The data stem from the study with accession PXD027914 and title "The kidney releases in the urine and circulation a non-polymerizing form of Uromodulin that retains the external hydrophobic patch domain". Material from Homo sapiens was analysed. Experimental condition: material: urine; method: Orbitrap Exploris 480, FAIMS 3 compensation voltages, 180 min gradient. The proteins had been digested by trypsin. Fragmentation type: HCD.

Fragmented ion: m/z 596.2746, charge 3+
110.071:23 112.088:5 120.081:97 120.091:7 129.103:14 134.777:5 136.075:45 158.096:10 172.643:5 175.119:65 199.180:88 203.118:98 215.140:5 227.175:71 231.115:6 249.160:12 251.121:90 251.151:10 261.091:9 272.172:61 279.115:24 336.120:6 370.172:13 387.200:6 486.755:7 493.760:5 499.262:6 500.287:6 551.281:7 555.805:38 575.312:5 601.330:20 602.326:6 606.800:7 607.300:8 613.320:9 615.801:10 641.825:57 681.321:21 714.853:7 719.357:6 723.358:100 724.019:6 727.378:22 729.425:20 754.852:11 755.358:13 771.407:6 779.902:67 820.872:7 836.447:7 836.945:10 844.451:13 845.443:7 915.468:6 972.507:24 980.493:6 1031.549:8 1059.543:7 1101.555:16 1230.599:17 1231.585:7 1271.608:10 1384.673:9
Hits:
  FMFMEEGAN(deam)KTVEPR | secure, 99%
Modified residues: deamidation on N9
Elemental formula: C78H119N19O25S2
Precursor mass error: -2.6 ppm
Cleavages seen: 11 of 14
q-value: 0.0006
Taxon: Homo sapiens
Assigned peaks: [(175.119, "y1"), (272.172, "y2"), (500.287, "y4"), (601.330, "y5"), (729.425, "y6"), (844.451, "y7"), (972.507, "y9"), (486.755, "y9^2"), (1101.555, "y10"), (551.281, "y10^2"), (1230.599, "y11"), (615.801, "y11^2"), (681.321, "y12^2"), (754.852, "y13^2"), (279.115, "b2"), (606.800, "y11-H2O^2"), (251.121, "a2"), (112.088, "imm. R-NH3"), (120.081, "imm. F"), (607.300, "y11-H2O^2 M+1"), (755.358, "y13^2 M+1")]